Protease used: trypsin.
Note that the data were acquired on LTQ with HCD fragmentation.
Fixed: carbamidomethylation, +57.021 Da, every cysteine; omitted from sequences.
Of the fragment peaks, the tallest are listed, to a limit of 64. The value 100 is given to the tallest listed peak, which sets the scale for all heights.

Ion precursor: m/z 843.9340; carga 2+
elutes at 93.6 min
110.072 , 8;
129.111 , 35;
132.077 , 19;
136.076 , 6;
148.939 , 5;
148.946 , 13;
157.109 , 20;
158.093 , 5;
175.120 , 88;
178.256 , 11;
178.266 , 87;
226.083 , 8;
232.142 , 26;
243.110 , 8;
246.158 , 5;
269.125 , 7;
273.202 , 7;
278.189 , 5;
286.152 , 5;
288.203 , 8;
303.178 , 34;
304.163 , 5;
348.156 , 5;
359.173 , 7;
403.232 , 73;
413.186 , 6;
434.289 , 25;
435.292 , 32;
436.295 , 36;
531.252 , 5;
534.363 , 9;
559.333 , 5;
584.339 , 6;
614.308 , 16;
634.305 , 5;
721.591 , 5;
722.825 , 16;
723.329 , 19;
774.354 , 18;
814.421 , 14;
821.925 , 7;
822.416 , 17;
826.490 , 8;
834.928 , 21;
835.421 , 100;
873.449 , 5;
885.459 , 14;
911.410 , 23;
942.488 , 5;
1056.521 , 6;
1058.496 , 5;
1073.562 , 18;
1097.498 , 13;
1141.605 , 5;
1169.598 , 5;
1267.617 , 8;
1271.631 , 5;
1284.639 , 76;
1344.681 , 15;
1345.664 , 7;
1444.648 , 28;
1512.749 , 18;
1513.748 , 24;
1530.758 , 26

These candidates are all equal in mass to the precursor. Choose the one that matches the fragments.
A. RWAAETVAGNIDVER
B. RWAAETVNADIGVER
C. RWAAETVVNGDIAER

RWAAETVAGNIDVER, labeled A.

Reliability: near certain
Labelled peaks: 175.12 (y1), 304.16 (y2), 403.23 (y3), 873.45 (y8), 1073.56 (y10), 1344.68 (y13), 1530.76 (y14), 614.31 (b5), 814.42 (b7), 885.46 (b8), 942.49 (b9), 1056.52 (b10), 1169.60 (b11), 1284.64 (b12), 1512.75 (b14), 157.11 (y1-H2O), 158.09 (y1-NH3), 286.15 (y2-H2O), 1513.75 (y14-NH3), 1267.62 (b12-NH3), 634.31 (b12-NH3^2), 834.93 (precursor-H2O^2), 835.42 (precursor-NH3^2), 243.11 (AGN internal)